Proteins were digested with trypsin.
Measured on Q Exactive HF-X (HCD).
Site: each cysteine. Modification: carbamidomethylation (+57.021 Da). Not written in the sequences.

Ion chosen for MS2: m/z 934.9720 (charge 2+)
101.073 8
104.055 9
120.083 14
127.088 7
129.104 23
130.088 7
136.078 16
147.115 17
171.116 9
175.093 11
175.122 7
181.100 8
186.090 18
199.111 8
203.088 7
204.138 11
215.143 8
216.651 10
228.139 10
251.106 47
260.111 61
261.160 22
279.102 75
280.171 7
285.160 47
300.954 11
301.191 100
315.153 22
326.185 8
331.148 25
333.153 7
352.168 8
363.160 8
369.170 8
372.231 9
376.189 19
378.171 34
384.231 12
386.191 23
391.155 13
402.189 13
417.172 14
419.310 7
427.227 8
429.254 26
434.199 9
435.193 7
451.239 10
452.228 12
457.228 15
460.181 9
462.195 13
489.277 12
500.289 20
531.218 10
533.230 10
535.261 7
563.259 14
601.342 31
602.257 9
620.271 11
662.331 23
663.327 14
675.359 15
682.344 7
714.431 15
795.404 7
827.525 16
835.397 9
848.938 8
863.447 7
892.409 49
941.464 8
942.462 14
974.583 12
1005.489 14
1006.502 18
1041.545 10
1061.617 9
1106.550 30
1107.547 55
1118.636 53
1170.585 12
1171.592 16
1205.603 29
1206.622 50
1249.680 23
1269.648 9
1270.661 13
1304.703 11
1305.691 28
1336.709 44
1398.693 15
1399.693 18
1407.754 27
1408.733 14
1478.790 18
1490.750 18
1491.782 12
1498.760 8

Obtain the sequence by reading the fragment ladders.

Precursor m/z 934.9720, charge 2+, neutral mass 1867.929 Da.

Series: y; read from: C-terminus; start: water plus a proton (19.018):
y1 147.115: +128.097 = K
y2 204.138: +57.023 = G
y3 301.191: +97.053 = P
y4 372.231: +71.040 = A
y5 429.254: +57.023 = G
y6 500.289: +71.035 = A
y7 601.342: +101.053 = T
y8 714.431: +113.089 = L/I
y10 974.583: +260.152 = possibly F + L/I
y11 1061.617: +87.034 = S
y12 1118.636: +57.019 = G
y13 1249.680: +131.044 = M
y14 1336.709: +87.029 = S
y15 1407.754: +71.045 = A
y16 1478.790: +71.036 = A
From the final y ion to the whole peptide (MH+): 390.15 = a gap, not read here

b series, N-terminal residue first, counted from a proton (1.007):
b2 203.088: +202.081 = possibly A + M, or T + T
b3 260.111: +57.023 = G
b4 391.155: +131.044 = M
b5 462.195: +71.040 = A
b6 533.230: +71.035 = A

Partial sequence: (202.081 Da)GMAASMGS(260.152 Da)LTAGAPGK. Each L may be isoleucine.

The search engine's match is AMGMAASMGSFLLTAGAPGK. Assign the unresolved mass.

Gap 202.081 -> AM (202.078)
Gap 260.152 -> FL (260.152)
The whole peptide comes to 1867.899 Da, against 1867.929 measured.

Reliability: near certain, 99%
Assigned peaks: y1 at 147.115, y2 at 204.138, y3 at 301.191, y4 at 372.231, y5 at 429.254, y6 at 500.289, y7 at 601.342, y8 at 714.431, y10 at 974.583, y11 at 1061.617, y12 at 1118.636, y13 at 1249.680, y14 at 1336.709, y15 at 1407.754, y16 at 1478.790, b2 at 203.088, b3 at 260.111, b4 at 391.155, b5 at 462.195, b6 at 533.230, y1-H2O at 129.104, y1-NH3 at 130.088, b7-H2O at 602.257, a2 at 175.093, a4 at 363.160, a5 at 434.199, internal GMAA at 331.148, immonium M at 104.055, immonium F at 120.083